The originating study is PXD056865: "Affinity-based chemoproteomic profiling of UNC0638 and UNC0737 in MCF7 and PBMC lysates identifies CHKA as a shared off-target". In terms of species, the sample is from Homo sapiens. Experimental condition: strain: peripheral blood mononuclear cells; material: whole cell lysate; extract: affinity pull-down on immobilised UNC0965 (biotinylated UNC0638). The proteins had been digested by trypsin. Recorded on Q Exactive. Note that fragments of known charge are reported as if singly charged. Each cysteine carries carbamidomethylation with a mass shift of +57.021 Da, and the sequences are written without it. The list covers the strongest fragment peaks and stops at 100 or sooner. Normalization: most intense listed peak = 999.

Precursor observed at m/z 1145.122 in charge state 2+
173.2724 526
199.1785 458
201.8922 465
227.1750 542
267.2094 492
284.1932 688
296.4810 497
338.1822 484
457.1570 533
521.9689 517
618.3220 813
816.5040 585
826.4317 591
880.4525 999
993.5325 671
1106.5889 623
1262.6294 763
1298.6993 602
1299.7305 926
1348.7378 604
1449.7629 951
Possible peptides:
1) GIILTDNLTNQLIENVSIYR, high
Molecular formula: C101H169N27O33
Intensity explained: 33%
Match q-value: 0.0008
Protein: Low density lipoprotein receptor adapter protein 1 (LDLRAP1, Q5SW96)
Position in protein: 96-115
Taxon: Homo sapiens
Peak labels: 880.4525 = y(7), 1449.7629 = y(12), 284.1932 = b(3), 993.5325 = y(8), 1348.7378 = y(11), 338.1822 = y(2)